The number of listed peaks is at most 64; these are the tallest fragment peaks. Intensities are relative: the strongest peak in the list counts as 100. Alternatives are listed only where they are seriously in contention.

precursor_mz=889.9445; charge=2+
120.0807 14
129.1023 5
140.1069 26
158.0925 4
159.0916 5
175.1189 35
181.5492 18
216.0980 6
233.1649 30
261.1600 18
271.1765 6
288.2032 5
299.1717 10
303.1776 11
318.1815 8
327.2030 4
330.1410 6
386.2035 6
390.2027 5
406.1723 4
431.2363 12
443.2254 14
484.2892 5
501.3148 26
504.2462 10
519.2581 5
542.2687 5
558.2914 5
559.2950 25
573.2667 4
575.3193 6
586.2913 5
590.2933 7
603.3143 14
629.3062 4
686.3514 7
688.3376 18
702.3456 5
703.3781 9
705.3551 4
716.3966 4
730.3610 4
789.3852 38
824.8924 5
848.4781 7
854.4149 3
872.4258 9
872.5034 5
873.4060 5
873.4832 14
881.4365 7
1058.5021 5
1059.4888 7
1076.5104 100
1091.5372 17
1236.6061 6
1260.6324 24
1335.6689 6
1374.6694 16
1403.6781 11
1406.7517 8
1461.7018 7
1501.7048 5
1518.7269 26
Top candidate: IFGSNK[Propionyl]WTTEQQQR
Estimated probability: 0.90
Formula: C78H119N23O25
Precursor error: -0.2 ppm
Bond coverage: 11 of 13
Organism: Homo sapiens
Measured neutral mass: 1777.874 Da
Identified fragments: 120.0807 (immonium F); 158.0925 (y1-17); 159.0916 (immonium W); 175.1189 (y1); 233.1649 (a2); 261.1600 (b2); 271.1765 (int(NK[Propionyl]-28)); 299.1717 (int(NK[Propionyl])); 303.1776 (y2); 318.1815 (b3); 386.2035 (int(SNK[Propionyl])); 406.1723 (int(FGSN)); 431.2363 (y3); 443.2254 (int(GSNK[Propionyl])); 519.2581 (b5); 542.2687 (y4-17); 559.2950 (y4); 686.3514 (b6-17); 688.3376 (y5); 703.3781 (b6); 789.3852 (y6); 824.8924 (y13-17^2+); 872.4258 (b7-17); 873.4060 (y7-17); 881.4365 (parent-17^2+); 1058.5021 (y8-18); 1059.4888 (y8-17); 1076.5104 (y8); 1260.6324 (y9); 1374.6694 (y10); 1461.7018 (y11); 1501.7048 (y12-17); 1518.7269 (y12)

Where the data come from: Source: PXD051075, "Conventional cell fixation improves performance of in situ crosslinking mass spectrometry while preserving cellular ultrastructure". The study covers Escherichia coli and Homo sapiens. Experimental condition: strain: A549; material: cells; treatment: 4% formaldehyde fixation; dose: 1 mM labeling reagent; time: 30 min labeling; medium: Ham's F-12K with 10% FBS. Proteins were digested with trypsin. The instrument in this experiment was Orbitrap Eclipse; ions were fragmented by HCD.